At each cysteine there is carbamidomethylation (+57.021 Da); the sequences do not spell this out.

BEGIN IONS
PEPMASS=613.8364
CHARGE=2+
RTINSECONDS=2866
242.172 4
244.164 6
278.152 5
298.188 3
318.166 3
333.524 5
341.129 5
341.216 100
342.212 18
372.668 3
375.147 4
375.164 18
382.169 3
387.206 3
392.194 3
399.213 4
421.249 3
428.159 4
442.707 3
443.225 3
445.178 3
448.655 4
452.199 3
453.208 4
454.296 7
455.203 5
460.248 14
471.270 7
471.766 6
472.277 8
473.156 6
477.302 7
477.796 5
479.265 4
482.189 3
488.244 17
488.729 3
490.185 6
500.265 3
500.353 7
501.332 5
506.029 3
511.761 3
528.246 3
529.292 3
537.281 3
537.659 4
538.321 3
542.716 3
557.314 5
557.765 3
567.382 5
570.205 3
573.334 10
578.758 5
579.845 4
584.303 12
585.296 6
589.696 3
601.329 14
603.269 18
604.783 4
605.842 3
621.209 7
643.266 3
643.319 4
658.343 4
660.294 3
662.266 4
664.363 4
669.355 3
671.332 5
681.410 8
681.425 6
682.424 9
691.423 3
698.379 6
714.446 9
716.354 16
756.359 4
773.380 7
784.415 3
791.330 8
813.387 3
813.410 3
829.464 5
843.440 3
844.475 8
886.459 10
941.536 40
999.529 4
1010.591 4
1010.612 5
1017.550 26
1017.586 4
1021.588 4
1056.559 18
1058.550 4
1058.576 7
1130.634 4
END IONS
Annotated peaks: y2 +PK 244.164, y3 +P 341.216, y4 +L 454.296, y5 +I 567.382, y6 +N 681.425, y7 +Y 844.475, y8 +P 941.536, y8++ 471.270, y9 +D 1056.559, b6 660.294, b7 +I 773.380, b8 +L 886.459, b5-H2O 528.246, b6-NH3 643.266, b7-NH3 756.359, int PYN 375.164, int PYNI 488.244, int PYNIL 601.329, int PYNILP 698.379
Top candidate: GLDPYNILPPK, confident
Calculated monoisotopic mass: 1225.6707 Da
Error: -10.1 ppm
Matched intensity: 39%
Bond coverage: 8 of 10
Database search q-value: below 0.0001

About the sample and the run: Recorded for this sample: organism: Macaca fascicularis; material: sperm. The protease used was trypsin. Note that the instrument was timsTOF Pro.